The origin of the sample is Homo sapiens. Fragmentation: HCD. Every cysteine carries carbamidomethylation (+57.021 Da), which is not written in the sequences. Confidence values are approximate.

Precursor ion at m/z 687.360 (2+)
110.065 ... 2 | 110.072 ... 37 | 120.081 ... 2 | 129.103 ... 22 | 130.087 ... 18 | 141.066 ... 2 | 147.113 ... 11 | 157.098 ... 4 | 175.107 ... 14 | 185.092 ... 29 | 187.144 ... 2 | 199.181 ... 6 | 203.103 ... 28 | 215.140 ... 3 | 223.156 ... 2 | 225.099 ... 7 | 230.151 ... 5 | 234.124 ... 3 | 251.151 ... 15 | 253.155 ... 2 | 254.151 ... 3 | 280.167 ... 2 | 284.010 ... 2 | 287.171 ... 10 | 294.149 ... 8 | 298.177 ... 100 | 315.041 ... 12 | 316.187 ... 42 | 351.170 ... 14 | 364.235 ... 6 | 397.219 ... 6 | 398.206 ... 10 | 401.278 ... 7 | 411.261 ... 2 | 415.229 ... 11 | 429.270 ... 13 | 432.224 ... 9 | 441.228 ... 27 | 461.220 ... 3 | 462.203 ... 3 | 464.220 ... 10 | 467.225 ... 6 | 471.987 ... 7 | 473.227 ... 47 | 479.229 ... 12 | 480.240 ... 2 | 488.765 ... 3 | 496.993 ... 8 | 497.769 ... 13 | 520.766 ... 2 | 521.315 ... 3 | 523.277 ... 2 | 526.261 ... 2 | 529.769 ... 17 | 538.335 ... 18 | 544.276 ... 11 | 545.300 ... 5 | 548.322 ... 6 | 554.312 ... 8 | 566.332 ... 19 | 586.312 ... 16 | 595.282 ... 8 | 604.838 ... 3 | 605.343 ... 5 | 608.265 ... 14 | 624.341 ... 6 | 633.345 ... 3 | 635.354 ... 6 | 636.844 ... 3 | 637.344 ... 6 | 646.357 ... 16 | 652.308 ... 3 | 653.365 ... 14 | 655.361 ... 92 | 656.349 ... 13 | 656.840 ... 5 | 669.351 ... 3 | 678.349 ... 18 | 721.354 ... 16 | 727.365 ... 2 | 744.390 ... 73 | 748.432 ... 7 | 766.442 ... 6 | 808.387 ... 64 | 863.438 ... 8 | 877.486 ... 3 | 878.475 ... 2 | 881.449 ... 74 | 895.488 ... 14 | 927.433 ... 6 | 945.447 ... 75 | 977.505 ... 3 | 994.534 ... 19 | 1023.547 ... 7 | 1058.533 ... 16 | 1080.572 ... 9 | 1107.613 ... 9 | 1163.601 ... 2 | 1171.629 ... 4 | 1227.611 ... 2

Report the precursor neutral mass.
(m/z − 1.00728) × 2 = 1372.705 Da.

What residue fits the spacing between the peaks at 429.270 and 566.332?
Gap 137.062: histidine (H), residue mass 137.059.

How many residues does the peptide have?
Residue count: 12.

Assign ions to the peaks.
{"y1": 147.113, "y2": 294.149, "y3": 351.170, "y4": 479.229, "y5": 608.265, "y6": 721.354, "y7": 808.387, "y8": 945.447, "y8^2": 473.227, "y9": 1058.533, "y9^2": 529.769, "y10^2": 586.312, "b2": 203.103, "b3": 316.187, "b4": 429.270, "b5": 566.332, "b6": 653.365, "b7": 766.442, "b8": 895.488, "b9": 1023.547, "b10": 1080.572, "b11": 1227.611, "y1-H2O": 129.103, "y1-NH3": 130.087, "y2-CH4SO": 230.151, "y3-CH4SO": 287.171, "y4-CH4SO": 415.229, "y4-H2O": 461.220, "y4-NH3": 462.203, "y5-CH4SO": 544.276, "y7-CH4SO": 744.390, "y8-CH4SO": 881.449, "y8-H2O": 927.433, "y8-CH4SO^2": 441.228, "y8-H2O^2": 464.220, "y9-CH4SO": 994.534, "y9-CH4SO^2": 497.769, "y9-H2O^2": 520.766, "y10-CH4SO": 1107.613, "y10-CH4SO^2": 554.312, "b2-H2O": 185.092, "b3-H2O": 298.177, "b4-H2O": 411.261, "b5-H2O": 548.322, "b6-H2O": 635.354, "b7-H2O": 748.432, "b8-H2O": 877.486, "b11-CH4SO": 1163.601, "a2": 175.107, "a4": 401.278, "a5": 538.335, "parent-CH4SO^2": 655.361, "parent-H2O^2": 678.349, "int(TL-CO)": 187.144, "int(TL)": 215.140, "int(LH-CO)": 223.156, "int(HS)": 225.099, "int(LH)": 251.151, "int(LLH)": 364.235, "int(HSLE)": 467.225, "immonium H": 110.072}

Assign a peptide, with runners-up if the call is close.
TTLLHSLEQGM(+15.99)K (prob. 99%)

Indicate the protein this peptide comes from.
E3 ubiquitin-protein ligase TRIM69 (TRIM69, Q86WT6), residues 274 to 285.

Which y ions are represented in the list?
y1, y2, y3, y4, y5, y6, y7, y8, y9 and y10.

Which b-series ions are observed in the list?
b2, b3, b4, b5, b6, b7, b8, b9, b10 and b11.